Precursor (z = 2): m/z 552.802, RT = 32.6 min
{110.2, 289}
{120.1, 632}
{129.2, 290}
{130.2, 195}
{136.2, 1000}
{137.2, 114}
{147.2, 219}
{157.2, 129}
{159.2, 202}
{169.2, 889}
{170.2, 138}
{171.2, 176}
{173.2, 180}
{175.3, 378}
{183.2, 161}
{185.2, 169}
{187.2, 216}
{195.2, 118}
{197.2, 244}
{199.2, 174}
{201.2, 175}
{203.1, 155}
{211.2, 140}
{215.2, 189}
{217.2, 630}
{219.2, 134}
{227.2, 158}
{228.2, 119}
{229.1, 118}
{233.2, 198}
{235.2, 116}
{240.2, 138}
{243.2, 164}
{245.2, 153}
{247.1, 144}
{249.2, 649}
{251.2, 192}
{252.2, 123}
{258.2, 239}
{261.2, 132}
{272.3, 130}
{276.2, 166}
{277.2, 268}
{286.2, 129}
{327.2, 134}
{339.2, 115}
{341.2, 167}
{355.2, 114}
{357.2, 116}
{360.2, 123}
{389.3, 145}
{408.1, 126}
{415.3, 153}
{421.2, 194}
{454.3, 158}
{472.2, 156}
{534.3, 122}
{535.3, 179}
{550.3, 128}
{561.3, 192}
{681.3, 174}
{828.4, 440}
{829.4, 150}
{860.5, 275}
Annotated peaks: 147.2 [y1]; 276.2 [y2]; 389.3 [y3]; 561.3 [y5]; 860.5 [y8]; 245.2 [b2]; 360.2 [b3]; 129.2 [y1-H2O]; 258.2 [y2-H2O]; 227.2 [b2-H2O]; 217.2 [a2]
Peptide call: LMDAITALEK
Posterior probability: 99%
Elemental formula: C48H85N11O16S | Calculated monoisotopic mass: 1103.5896 Da | Cleavages seen: 6 of 9 | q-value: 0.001 | Measured neutral mass: 1103.589 Da | Stretches of unproven order: L1-M2, A4-I5, T6-A7

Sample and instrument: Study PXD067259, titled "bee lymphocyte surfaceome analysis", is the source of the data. The sample was taken from Apis mellifera. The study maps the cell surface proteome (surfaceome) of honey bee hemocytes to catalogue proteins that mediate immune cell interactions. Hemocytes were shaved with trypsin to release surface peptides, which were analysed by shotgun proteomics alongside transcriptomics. The sample: material: hemocytes; extract: cell-surface tryptic shaving peptides. Cleavage enzyme: trypsin. Fragment spectra were generated by HCD and measured on Orbitrap Exploris 240. Fragments were measured at unit resolution, so match them within 0.5 m/z.